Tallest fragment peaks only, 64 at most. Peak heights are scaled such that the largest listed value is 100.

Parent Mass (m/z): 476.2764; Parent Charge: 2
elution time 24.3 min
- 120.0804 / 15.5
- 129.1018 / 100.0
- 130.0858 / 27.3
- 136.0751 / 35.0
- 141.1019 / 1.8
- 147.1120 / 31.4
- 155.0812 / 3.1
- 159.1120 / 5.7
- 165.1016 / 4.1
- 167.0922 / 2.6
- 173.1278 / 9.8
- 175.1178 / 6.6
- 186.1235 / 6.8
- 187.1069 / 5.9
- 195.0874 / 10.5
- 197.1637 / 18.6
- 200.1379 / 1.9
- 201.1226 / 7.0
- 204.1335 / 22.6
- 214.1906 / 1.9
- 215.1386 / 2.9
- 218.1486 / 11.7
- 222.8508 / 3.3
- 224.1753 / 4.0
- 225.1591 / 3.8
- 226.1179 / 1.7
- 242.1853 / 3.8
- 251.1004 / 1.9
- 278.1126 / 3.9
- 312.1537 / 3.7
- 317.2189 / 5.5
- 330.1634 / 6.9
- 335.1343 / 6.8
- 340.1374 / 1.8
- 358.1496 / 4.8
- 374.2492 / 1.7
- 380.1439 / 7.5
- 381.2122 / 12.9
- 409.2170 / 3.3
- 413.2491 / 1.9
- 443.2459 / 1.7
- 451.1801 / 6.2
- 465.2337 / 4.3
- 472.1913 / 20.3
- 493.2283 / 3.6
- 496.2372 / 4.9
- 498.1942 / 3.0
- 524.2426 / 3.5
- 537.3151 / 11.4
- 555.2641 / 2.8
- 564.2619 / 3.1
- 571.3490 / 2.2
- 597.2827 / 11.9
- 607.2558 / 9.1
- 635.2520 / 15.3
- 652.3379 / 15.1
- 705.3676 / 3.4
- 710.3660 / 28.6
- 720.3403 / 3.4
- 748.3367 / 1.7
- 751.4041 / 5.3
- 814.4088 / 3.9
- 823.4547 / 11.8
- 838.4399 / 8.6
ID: KIITDYAK (near certain)
Mods: none; Calculated mass: 950.5437 Da; Share of listed intensity explained: 55%; Cleavages seen: 7 of 7; Protein's organism: Mus musculus; Observed mass: 950.538 Da; Stretches of unproven order: none
Fragment assignments: 147.1120 = y1 +K | 218.1486 = y2 +A | 381.2122 = y3 +Y | 496.2372 = y4 +D | 597.2827 = y5 +T | 710.3660 = y6 +I | 823.4547 = y7 +I | 242.1853 = b2 +KI | 571.3490 = b5 +ITD | 129.1018 = y1-H2O | 130.0858 = y1-NH3 | 200.1379 = y2-H2O | 201.1226 = y2-NH3 | 224.1753 = b2-H2O | 225.1591 = b2-NH3 | 214.1906 = a2 | 312.1537 = internal-ITD-H2O | 330.1634 = internal-ITD | 380.1439 = internal-TDY | 443.2459 = internal-IITD | 451.1801 = internal-TDYA | 493.2283 = internal-ITDY | 136.0751 = immonium Y
Likely co-fragmented peptide: HGYNYLGK, charge 2, m/z 476.23; its peaks: 195.0874 = b2 | 204.1335 = y2 | 317.2189 = y3 | 358.1496 = b3 | 472.1913 = b4 | 635.2520 = b5 | 748.3367 = b6 | 814.4088 = y7

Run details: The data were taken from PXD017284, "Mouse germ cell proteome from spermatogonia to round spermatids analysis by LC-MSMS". Sampled organism(s): Mus musculus. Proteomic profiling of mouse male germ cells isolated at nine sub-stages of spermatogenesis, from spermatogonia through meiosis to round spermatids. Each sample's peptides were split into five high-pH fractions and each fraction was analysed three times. The sample: material: male germ cells; fraction: fraction 3. Digested with trypsin. MS/MS on Q Exactive HF, fragmentation by HCD.